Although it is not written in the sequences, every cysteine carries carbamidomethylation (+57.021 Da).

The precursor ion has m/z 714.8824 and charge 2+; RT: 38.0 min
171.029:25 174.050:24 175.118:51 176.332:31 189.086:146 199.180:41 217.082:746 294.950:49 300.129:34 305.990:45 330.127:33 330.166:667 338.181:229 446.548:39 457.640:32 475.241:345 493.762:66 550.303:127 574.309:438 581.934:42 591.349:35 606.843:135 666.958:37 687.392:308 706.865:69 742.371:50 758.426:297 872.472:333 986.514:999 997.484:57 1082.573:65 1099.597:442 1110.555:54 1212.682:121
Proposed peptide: SEIINNAIVHYR (confident)
Mods: none; Molecular formula: C63H101N19O19; Calculated mass: 1427.7521 Da; Precursor mass error: -1.3 ppm; Share of listed intensity explained: 90%; Bonds covered: 10 of 11; Measured neutral mass: 1427.750 Da
Fragment annotation:
175.12  y1
189.09  a2
217.08  b2
300.13  internal NNA
330.17  b3
338.18  y2
475.24  y3
493.76  y8++
550.30  y9++
574.31  y4
606.84  y10++
687.39  y5
742.37  b7
758.43  y6
872.47  y7
986.51  y8
1082.57  y9-NH3
1099.60  y9
1212.68  y10

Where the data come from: Sample from Homo sapiens. Dissociation method: HCD.